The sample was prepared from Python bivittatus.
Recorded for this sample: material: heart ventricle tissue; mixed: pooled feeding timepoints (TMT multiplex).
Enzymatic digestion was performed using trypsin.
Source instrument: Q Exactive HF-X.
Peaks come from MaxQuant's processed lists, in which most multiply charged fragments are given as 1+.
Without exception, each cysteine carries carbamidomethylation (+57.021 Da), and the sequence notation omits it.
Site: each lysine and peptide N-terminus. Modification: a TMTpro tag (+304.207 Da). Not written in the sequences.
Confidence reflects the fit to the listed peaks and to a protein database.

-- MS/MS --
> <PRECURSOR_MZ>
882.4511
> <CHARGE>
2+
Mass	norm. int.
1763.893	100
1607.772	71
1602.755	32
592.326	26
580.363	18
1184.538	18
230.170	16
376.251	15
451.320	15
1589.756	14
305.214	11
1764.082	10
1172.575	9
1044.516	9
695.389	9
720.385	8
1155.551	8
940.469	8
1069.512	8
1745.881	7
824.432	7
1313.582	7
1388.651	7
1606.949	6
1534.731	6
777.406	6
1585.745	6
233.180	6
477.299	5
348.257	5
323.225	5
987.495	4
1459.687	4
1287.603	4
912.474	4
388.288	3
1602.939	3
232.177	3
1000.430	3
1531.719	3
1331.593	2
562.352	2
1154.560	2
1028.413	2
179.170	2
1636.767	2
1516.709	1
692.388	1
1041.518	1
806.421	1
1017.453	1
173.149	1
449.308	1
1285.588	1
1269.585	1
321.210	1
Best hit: ATDQGYEN(deam)EK
Posterior probability: 99%
Calculated monoisotopic mass: 1762.8871 Da
Intensity explained: 61%
Backbone bonds with an ion: 9 of 9
Species: Python bivittatus
Measured neutral mass: 1762.888 Da
Residues the ladder does not order: none
Peak identities: [(451.320, "y1"), (580.363, "y2"), (695.389, "y3"), (824.432, "y4"), (987.495, "y5"), (1044.516, "y6"), (1172.575, "y7"), (1287.603, "y8"), (1388.651, "y9"), (376.251, "b1"), (477.299, "b2"), (592.326, "b3"), (720.385, "b4"), (777.406, "b5"), (940.469, "b6"), (1069.512, "b7"), (1184.538, "b8"), (1313.582, "b9"), (562.352, "y2-H2O"), (806.421, "y4-H2O"), (1154.560, "y7-H2O"), (1155.551, "y7-NH3"), (1269.585, "y8-H2O"), (348.257, "a1"), (449.308, "a2"), (692.388, "a4"), (912.474, "a6"), (1041.518, "a7"), (1285.588, "a9"), (1763.893, "prec"), (305.214, "intact tag")]